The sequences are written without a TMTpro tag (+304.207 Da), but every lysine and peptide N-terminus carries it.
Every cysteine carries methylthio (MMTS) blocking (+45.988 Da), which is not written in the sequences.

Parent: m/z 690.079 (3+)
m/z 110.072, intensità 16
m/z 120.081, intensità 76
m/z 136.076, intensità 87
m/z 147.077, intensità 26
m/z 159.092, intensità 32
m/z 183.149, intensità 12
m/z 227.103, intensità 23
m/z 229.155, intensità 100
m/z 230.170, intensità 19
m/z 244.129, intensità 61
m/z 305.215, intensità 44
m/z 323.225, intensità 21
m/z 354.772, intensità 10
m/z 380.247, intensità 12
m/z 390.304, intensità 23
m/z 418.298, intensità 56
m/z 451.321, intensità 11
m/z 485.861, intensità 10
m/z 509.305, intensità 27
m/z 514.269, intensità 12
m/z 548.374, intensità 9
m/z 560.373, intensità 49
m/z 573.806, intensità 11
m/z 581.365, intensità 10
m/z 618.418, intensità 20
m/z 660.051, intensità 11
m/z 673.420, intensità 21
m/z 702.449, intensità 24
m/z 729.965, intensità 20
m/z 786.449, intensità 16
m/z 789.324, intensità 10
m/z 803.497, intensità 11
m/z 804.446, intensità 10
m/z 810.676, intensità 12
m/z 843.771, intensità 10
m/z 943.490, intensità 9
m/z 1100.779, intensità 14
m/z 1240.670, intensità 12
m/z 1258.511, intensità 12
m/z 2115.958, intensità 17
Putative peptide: IPTAKPELFAYPL (prob. 0.99)
PTMs: only the fixed ones | Calculated mass: 2067.2265 Da | Bond coverage: 6 of 12 | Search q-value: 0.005 | Protein: RNA-binding protein 25 (RBM25, P49756) | Residues: 745-757 | Taxon: Homo sapiens | Order not fixed by the main ion series: P2-K5, P6-E7, A10-Y11, P12-L13
Ions assigned: 229.155 -> y2; 136.076 -> immonium Y; 120.081 -> immonium F; 418.298 -> b1; 560.373 -> b5 2+; 305.215 -> whole tag; 702.449 -> internal-PTAK; 227.103 -> internal-PE; 390.304 -> a1; 673.420 -> b7 2+; 729.965 -> b8 2+; 803.497 -> b9 2+

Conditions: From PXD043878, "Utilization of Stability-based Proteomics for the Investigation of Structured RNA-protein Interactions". The sample analysed here came from Homo sapiens. Sample details: strain: LNCaP; material: nuclear lysate. Enzymatic digestion was performed using trypsin. Instrument and fragmentation method: Orbitrap Exploris 480, HCD.